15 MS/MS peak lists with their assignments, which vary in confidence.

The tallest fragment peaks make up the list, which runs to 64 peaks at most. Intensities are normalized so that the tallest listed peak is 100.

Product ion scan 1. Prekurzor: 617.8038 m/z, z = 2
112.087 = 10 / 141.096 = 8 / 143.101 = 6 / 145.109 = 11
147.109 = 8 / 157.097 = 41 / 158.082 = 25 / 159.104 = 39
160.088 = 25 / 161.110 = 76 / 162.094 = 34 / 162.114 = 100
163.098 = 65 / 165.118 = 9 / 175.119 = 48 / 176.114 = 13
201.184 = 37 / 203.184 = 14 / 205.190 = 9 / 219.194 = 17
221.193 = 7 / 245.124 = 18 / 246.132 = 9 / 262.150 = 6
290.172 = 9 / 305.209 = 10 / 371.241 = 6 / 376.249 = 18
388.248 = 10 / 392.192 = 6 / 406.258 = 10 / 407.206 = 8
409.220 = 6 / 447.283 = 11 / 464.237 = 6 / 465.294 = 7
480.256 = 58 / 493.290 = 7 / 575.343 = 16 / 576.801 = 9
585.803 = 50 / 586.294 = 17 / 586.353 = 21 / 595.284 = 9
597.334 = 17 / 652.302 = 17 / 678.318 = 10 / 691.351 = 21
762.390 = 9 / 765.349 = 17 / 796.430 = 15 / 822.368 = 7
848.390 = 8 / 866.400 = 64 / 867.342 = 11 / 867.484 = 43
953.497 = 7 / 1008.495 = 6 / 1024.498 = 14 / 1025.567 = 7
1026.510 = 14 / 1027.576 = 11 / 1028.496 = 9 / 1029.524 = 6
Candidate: [iTRAQ8plex]-TSM[Oxidation]DAFSR
Assignment confidence: 0.90
Modified residues: an iTRAQ 8-plex tag on the N-terminus and oxidation on M3; Intensity explained: 24%; Organism: Phaeodactylum tricornutum; Order not fixed by the main ion series: none
Peak labels:
ion	m/z
y1	175.12
y2	262.15
y3	409.22
y4	480.26
y5	595.28
b1	406.26
b2	493.29
y2-NH3	245.12
y3-NH3	392.19
y6-CH4SO	678.32
y7-CH4SO	765.35
b4-CH4SO	691.35
b5-CH4SO	762.39
a2	465.29
prec-CH4SO++	585.80
imm. R-NH3	112.09

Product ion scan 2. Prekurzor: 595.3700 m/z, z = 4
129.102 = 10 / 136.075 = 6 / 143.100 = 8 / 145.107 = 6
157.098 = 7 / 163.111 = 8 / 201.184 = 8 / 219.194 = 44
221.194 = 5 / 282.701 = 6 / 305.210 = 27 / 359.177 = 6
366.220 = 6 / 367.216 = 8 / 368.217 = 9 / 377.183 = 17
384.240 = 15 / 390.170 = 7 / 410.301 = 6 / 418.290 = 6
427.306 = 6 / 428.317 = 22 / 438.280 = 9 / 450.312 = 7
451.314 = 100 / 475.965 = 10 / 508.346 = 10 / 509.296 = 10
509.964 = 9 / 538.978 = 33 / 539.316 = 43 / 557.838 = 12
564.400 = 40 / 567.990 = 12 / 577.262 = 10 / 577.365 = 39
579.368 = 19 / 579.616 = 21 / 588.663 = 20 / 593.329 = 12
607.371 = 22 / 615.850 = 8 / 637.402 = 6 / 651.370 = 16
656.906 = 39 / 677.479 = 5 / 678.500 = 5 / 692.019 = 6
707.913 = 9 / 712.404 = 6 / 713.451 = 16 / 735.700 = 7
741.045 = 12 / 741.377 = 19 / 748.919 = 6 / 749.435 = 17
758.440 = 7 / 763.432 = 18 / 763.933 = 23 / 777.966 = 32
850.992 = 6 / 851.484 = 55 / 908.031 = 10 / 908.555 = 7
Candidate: [iTRAQ8plex]-EK[iTRAQ8plex]FTVVLEM[Oxidation]LIK[iTRAQ8plex]
Assignment confidence: 0.90
Modified residues: an iTRAQ 8-plex tag on the N-terminus, an iTRAQ 8-plex tag on K2, oxidation on M9 and an iTRAQ 8-plex tag on K12; Intensity explained: 40%; Organism: Phaeodactylum tricornutum; Order not fixed by the main ion series: E1-T4
Peak labels:
ion	m/z
y1	451.31
y2	564.40
y2++	282.70
y3	677.48
b4++	557.84
b5++	607.37
b6++	656.91
b7++	713.45
b8++	777.97
b9++	851.48
b10++	908.03
prec-CH4SO++++	579.37
int LEM[Oxidation]	390.17
intact tag	305.21
prec-CH4SO++++ 13C	579.62

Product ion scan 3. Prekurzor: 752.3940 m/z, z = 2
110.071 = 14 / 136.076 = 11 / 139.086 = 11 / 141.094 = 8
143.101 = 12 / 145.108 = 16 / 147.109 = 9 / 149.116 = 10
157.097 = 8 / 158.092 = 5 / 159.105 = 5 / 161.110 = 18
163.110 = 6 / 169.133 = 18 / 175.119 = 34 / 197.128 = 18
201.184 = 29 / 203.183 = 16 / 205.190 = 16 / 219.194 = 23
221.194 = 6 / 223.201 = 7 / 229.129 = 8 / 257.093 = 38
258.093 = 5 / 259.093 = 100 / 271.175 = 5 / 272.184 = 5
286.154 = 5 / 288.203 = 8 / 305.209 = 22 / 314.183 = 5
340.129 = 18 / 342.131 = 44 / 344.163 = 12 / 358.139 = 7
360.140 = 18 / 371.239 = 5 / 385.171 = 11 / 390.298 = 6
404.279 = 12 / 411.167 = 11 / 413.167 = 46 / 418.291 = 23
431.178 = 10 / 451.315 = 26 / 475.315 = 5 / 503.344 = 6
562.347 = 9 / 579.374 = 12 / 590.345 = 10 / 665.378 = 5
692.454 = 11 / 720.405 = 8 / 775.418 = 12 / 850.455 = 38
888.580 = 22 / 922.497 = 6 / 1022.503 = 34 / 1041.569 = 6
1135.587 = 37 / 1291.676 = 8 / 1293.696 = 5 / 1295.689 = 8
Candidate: [iTRAQ8plex]-IGDGQFFM[Oxidation]LR
Assignment confidence: 0.85
Runners-up: something else, 0.15
Modified residues: an iTRAQ 8-plex tag on the N-terminus and oxidation on M8; Intensity explained: 22%; Organism: Phaeodactylum tricornutum; Order not fixed by the main ion series: G4-Q5, F7-M8
Peak labels:
ion	m/z
y1	175.12
y2	288.20
b1	418.29
b2	475.32
b3	590.35
b5	775.42
b6	922.50
y1-NH3	158.09
y2-NH3	271.18
y3-CH4SO	371.24
y5-CH4SO	665.38
y7-CH4SO	850.46
y9-CH4SO	1022.50
a1	390.30
a3	562.35
prec-CH4SO++	720.41

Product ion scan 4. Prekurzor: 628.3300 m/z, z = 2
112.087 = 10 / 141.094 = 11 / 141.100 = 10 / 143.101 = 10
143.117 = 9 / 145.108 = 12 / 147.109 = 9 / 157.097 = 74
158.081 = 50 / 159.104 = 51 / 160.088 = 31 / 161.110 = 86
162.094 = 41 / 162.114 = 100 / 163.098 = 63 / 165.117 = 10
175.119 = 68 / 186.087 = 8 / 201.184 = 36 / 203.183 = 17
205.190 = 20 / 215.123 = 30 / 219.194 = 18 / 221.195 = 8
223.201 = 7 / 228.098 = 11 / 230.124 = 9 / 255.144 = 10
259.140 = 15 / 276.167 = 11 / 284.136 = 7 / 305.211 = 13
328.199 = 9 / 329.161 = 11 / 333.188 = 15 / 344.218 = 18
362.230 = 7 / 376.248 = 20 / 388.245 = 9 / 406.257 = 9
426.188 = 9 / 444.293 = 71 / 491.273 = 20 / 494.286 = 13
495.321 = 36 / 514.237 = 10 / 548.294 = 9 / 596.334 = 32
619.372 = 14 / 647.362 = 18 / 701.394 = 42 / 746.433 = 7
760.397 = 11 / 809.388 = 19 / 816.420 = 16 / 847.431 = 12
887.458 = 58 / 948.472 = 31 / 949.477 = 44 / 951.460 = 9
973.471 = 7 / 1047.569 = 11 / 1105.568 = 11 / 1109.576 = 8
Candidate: [iTRAQ8plex]-ADGVVSM[Oxidation]TR
Assignment confidence: 0.85
Runners-up: something else, 0.15
Modified residues: an iTRAQ 8-plex tag on the N-terminus and oxidation on M7; Intensity explained: 20%; Organism: Phaeodactylum tricornutum; Order not fixed by the main ion series: S6-M7
Peak labels:
ion	m/z
y1	175.12
y2	276.17
b1	376.25
b2	491.27
b3	548.29
b4	647.36
b5	746.43
y2-NH3	259.14
y7-CH4SO	701.39
y8-CH4SO	816.42
a4	619.37
prec-CH4SO++	596.33
imm. R-NH3	112.09
intact tag	305.21

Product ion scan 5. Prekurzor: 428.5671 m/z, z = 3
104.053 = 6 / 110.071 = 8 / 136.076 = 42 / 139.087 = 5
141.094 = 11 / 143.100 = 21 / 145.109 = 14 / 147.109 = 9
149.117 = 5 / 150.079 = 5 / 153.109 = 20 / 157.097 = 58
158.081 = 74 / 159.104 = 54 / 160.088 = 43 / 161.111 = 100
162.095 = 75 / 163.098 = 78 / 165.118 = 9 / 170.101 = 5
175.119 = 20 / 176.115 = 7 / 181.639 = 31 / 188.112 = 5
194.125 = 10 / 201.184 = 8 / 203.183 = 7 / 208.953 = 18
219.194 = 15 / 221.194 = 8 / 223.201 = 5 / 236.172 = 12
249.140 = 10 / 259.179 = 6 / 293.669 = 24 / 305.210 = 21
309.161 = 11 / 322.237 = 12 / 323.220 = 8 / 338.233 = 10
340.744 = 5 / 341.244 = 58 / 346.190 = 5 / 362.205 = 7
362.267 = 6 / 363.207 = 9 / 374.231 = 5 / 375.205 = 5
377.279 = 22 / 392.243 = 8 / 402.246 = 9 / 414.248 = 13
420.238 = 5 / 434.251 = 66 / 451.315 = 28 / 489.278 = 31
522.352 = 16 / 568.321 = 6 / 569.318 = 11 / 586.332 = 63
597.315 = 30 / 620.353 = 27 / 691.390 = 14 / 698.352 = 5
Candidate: [iTRAQ8plex]-EYTPSVQR
Assignment confidence: 0.90
Modified residues: an iTRAQ 8-plex tag on the N-terminus; Intensity explained: 24%; Organism: Phaeodactylum tricornutum; Order not fixed by the main ion series: V6-Q7
Peak labels:
ion	m/z
y1	175.12
y3	402.25
y4	489.28
y5	586.33
y5++	293.67
b1	434.25
b2	597.32
y5-H2O	568.32
a2	569.32
imm. Y	136.08
intact tag	305.21

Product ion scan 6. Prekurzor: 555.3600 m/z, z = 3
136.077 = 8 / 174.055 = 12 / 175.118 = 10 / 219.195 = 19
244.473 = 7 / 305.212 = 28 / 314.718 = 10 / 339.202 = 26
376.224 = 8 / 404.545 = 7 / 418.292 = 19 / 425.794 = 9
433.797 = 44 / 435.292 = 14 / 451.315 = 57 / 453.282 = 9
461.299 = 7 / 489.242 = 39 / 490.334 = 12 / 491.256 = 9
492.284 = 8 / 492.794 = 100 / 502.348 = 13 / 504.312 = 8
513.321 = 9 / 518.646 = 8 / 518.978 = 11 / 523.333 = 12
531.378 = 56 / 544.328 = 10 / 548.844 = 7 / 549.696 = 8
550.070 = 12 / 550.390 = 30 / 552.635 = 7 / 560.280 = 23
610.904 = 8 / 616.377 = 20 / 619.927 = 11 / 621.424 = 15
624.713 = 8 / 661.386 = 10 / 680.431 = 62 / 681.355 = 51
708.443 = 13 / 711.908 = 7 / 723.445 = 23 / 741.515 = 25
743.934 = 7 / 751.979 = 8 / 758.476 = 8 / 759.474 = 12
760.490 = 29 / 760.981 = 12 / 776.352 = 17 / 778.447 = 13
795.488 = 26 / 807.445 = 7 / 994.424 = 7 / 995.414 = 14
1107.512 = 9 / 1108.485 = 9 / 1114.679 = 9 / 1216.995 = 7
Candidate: [iTRAQ8plex]-LIPLQSSAVK[iTRAQ8plex]
Assignment confidence: 0.98
Modified residues: an iTRAQ 8-plex tag on the N-terminus and an iTRAQ 8-plex tag on K10; Intensity explained: 28%; Organism: Phaeodactylum tricornutum; Order not fixed by the main ion series: P3-L4
Peak labels:
ion	m/z
y1	451.32
y2	550.39
y3	621.42
y4	708.44
y5	795.49
b1	418.29
b2	531.38
b4	741.52
b8	1114.68
y5-NH3	778.45
int PLQ	339.20
intact tag	305.21

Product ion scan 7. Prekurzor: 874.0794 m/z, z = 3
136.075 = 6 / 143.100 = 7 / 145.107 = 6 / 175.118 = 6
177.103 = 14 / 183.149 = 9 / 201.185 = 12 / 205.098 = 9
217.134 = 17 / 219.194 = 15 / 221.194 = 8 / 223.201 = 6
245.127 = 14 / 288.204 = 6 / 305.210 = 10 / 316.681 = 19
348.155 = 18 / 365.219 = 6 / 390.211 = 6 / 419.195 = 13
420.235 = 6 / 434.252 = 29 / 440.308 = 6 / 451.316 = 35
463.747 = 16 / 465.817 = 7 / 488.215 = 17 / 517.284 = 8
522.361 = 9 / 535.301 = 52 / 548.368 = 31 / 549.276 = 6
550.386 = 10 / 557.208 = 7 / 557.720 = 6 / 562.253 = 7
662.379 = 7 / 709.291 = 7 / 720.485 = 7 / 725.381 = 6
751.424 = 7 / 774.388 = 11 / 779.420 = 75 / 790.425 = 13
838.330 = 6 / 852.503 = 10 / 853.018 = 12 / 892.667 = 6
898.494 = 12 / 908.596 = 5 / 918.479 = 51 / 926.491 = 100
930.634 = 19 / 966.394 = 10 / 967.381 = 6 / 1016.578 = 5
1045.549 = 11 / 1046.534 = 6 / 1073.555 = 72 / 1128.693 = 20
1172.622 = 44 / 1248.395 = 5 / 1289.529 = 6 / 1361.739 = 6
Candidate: [iTRAQ8plex]-ETPFFFVPFSETM[Oxidation]EQM[Oxidation]GFL
Assignment confidence: 0.90
Modified residues: an iTRAQ 8-plex tag on the N-terminus, oxidation on M13 and oxidation on M16; Intensity explained: 41%; Organism: Phaeodactylum tricornutum; Order not fixed by the main ion series: P3-F4, P8-L19
Peak labels:
ion	m/z
b1	434.25
b2	535.30
b4	779.42
b5	926.49
b6	1073.56
b7	1172.62
b2-H2O	517.28
a4	751.42
a5	898.49
intact tag	305.21

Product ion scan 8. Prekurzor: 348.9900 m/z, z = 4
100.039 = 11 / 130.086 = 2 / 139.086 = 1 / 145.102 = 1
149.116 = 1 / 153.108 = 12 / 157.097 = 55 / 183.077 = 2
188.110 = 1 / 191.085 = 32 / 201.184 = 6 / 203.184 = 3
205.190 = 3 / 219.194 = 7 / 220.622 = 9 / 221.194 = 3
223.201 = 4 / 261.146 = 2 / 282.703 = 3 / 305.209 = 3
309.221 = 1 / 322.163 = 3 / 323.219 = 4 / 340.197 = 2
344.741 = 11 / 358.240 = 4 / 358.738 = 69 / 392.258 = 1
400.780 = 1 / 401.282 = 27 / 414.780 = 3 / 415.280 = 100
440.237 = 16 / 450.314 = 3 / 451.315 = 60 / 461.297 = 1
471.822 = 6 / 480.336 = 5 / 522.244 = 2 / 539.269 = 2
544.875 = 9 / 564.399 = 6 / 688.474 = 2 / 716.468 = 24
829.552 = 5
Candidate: [iTRAQ8plex]-RALAIIK[iTRAQ8plex]
Assignment confidence: 0.45
Runners-up: [iTRAQ8plex]-AARLLLK[iTRAQ8plex], 0.10; something else, 0.45
More than one sequence is compatible with the scan.
Peak labels (top candidate):
ion	m/z
y1	451.32
y2	564.40
y2++	282.70
b3++	323.22
b4	716.47
b4++	358.74
b5	829.55
b5++	415.28
b6++	471.82
a4	688.47
intact tag	305.21

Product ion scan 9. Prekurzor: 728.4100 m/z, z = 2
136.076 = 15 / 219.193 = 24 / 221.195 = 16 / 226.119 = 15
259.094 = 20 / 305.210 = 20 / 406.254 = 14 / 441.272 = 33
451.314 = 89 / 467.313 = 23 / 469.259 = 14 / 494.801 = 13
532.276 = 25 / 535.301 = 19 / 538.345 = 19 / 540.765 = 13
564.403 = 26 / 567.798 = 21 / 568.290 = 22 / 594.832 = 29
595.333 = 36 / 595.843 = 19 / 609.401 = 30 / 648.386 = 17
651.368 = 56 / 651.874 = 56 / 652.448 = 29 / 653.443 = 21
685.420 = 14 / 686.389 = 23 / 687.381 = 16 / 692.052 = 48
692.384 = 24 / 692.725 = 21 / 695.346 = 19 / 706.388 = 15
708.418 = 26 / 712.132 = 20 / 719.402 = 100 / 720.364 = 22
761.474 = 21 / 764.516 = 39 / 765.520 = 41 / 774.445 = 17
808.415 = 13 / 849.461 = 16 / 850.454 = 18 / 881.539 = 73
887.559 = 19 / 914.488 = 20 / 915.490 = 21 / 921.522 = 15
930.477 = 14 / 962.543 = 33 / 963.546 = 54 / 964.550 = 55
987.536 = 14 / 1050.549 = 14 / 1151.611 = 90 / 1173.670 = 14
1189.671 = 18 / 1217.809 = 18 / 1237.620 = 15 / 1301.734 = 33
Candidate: [iTRAQ8plex]-TEILPEFFR
Assignment confidence: 0.55
Runners-up: something else, 0.45
Peak labels:
ion	m/z
y3	469.26
y5	695.35
y7	921.52
y8	1050.55
b1	406.25
b2	535.30
b3	648.39
b4	761.47
prec-H2O++	719.40
intact tag	305.21

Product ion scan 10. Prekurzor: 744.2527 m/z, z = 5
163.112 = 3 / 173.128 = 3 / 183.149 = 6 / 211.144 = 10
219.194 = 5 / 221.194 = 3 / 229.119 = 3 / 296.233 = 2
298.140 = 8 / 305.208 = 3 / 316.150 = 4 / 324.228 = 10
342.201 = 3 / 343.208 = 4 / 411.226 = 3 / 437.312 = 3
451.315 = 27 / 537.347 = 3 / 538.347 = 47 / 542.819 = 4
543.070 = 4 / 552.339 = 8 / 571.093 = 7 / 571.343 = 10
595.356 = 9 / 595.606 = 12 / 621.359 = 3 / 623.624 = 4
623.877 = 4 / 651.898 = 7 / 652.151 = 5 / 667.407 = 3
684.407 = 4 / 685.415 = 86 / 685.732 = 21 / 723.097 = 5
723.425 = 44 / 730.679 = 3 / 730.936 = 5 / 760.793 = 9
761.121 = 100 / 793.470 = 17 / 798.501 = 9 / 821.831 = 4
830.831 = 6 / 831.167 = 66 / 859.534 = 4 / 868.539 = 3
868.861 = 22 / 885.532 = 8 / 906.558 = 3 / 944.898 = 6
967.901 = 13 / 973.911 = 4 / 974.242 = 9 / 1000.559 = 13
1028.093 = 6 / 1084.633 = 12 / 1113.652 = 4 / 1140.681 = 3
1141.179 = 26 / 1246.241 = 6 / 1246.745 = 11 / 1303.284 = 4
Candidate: [iTRAQ8plex]-DLDRPGK[iTRAQ8plex]IGFVTFILPLILDSIFSK[iTRAQ8plex]
Assignment confidence: 0.95
Modified residues: an iTRAQ 8-plex tag on the N-terminus, an iTRAQ 8-plex tag on K7 and an iTRAQ 8-plex tag on K25; Intensity explained: 80%; Organism: Phaeodactylum tricornutum; Order not fixed by the main ion series: D1-F13
Peak labels:
ion	m/z
y1	451.32
y2	538.35
y3	685.42
y3++	343.21
y4	798.50
y5	885.53
y6	1000.56
y7	1113.65
b13++	1028.09
b13+++	685.73
b14++	1084.63
b14+++	723.43
b15++	1141.18
b15+++	761.12
b16+++	793.47
b17++	1246.24
b17+++	831.17
b18+++	868.86
b19+++	906.56
b20+++	944.90
b21+++	973.91
y3-H2O	667.41
int LP-CO	183.15
int LP	211.14
int LD	229.12
int LDS-H2O	298.14
int LDS	316.15
int ILP	324.23
int ILD	342.20
int ILPL	437.31
int PLILD	552.34
b21+++ 13C	974.24
b17++ 13C	1246.75

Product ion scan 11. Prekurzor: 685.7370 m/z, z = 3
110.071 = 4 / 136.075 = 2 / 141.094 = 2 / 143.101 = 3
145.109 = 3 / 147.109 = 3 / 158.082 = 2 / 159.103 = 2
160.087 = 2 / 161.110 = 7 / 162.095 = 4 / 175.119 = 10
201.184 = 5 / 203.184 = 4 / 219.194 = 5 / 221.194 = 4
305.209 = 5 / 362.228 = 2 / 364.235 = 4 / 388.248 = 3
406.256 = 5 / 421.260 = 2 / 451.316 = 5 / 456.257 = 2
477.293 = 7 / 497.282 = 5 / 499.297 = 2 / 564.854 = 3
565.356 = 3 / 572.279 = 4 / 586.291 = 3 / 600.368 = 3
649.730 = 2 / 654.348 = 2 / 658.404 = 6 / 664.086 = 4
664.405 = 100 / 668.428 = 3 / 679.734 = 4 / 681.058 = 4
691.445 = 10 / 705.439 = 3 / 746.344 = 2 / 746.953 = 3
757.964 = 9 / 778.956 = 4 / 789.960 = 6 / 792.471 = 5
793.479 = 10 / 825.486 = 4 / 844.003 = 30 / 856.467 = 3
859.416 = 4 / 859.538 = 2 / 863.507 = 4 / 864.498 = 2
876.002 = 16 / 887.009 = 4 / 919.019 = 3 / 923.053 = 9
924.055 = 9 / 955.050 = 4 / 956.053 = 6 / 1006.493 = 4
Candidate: [iTRAQ8plex]-TAPITALRAPIM[Oxidation]PVQR
Assignment confidence: 0.70
Runners-up: something else, 0.30
Peak labels:
ion	m/z
y1	175.12
y4	499.30
y7	856.47
y14++	789.96
y15++	825.49
b1	406.26
b2	477.29
b8++	564.85
b9++	600.37
b11++	705.44
b12++	778.96
y7-CH4SO	792.47
y8-CH4SO	863.51
y15-CH4SO++	793.48
prec-CH4SO+++	664.41
prec-H2O+++	679.73
intact tag	305.21
b8++ 13C	565.36

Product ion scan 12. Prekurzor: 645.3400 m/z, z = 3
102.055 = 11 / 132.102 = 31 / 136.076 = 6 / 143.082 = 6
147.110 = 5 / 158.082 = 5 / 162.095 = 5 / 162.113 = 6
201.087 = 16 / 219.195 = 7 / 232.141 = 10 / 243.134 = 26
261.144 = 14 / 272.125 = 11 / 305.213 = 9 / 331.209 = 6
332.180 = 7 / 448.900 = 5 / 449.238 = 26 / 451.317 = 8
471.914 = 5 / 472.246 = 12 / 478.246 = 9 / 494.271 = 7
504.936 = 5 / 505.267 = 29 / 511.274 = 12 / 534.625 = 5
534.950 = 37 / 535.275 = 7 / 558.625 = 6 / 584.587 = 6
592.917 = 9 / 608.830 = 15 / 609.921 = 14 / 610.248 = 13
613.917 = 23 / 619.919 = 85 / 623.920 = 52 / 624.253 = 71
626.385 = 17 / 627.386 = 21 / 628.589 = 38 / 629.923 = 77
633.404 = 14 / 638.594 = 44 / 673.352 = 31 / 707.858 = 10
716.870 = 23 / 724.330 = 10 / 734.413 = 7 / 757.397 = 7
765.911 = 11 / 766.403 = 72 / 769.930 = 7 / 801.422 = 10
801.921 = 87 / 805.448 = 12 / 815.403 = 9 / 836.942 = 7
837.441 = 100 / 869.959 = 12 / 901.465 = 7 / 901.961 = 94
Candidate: [iTRAQ8plex]-M[Oxidation]QGM[Oxidation]K[iTRAQ8plex]ESVAAEL
Assignment confidence: 0.80
Runners-up: something else, 0.20
Peak labels:
ion	m/z
y1	132.10
y2	261.14
y3	332.18
b5++	608.83
b6++	673.35
b7++	716.87
b8++	766.40
b9++	801.92
b10++	837.44
b11++	901.96
y2-H2O	243.13
b7-H2O++	707.86
b8-H2O++	757.40
int AAE	272.13
imm. E	102.06
intact tag	305.21

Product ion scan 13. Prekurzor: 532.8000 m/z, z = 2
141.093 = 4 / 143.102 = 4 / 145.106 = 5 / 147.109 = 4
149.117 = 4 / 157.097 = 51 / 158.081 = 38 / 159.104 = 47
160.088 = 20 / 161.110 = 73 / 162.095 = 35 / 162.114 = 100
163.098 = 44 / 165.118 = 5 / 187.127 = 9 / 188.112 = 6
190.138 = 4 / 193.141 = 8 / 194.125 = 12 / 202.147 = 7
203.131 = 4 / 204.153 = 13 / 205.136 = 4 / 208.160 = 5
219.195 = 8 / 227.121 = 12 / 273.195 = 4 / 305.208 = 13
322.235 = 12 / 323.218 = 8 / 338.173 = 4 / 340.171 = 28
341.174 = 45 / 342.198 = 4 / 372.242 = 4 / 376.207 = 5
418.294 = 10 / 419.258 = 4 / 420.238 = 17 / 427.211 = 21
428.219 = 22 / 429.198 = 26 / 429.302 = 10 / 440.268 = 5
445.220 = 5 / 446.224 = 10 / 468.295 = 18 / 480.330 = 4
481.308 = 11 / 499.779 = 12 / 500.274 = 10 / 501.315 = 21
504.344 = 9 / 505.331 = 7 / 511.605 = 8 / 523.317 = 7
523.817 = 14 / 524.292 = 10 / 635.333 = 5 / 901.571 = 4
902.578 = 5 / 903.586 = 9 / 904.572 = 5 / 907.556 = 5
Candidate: unassigned

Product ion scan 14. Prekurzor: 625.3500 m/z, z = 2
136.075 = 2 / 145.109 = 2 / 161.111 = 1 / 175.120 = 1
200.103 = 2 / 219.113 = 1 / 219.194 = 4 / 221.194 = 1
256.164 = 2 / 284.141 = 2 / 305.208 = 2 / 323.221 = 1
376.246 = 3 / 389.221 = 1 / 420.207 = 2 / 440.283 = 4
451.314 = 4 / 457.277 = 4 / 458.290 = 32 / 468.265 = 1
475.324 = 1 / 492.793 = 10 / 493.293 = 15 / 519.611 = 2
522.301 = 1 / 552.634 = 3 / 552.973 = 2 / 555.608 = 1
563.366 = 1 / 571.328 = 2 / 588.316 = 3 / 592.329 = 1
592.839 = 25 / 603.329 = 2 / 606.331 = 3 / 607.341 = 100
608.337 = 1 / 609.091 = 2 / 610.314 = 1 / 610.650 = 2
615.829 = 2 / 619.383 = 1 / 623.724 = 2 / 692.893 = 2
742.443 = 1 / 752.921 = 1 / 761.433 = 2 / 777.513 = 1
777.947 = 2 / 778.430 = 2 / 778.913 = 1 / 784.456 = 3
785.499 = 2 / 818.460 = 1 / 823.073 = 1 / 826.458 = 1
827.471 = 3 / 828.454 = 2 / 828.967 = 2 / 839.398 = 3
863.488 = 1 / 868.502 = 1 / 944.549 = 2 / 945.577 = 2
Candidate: no confident match

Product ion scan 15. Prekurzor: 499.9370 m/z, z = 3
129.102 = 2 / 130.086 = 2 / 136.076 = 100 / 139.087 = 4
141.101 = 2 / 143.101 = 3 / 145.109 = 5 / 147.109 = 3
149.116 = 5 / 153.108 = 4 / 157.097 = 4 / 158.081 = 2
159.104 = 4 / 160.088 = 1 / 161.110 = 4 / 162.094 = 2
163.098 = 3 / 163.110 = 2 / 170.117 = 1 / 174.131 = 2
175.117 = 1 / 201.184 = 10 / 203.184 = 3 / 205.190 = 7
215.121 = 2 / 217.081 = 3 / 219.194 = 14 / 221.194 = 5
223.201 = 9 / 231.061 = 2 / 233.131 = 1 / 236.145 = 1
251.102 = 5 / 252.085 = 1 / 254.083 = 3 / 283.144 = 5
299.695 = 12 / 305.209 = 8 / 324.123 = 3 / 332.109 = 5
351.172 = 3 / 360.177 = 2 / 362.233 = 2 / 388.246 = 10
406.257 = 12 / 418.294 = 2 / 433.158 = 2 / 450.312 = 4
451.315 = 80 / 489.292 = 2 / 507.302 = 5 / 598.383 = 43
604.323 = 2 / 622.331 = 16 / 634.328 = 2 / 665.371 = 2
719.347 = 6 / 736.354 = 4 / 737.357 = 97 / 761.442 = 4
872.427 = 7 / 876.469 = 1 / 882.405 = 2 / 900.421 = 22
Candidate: [iTRAQ8plex]-TTDDYFK[iTRAQ8plex]
Assignment confidence: 0.95
Modified residues: an iTRAQ 8-plex tag on the N-terminus and an iTRAQ 8-plex tag on K7; Intensity explained: 73%; Organism: Phaeodactylum tricornutum; Order not fixed by the main ion series: none
Peak labels:
ion	m/z
y1	451.32
y2	598.38
y2++	299.70
y3	761.44
y4	876.47
b1	406.26
b2	507.30
b3	622.33
b4	737.36
b5	900.42
b2-H2O	489.29
b3-H2O	604.32
b4-H2O	719.35
b5-H2O	882.41
a5	872.43
int TD	217.08
int DD	231.06
int TDD	332.11
imm. Y	136.08
intact tag	305.21

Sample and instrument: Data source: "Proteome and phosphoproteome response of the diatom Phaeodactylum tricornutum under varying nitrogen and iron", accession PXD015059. The sample derives from Phaeodactylum tricornutum. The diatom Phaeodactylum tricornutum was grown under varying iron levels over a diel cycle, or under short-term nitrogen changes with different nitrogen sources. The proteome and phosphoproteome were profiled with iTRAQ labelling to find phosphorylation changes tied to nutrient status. The proteins had been digested by trypsin. Mass spectrometer: LTQ Orbitrap Velos.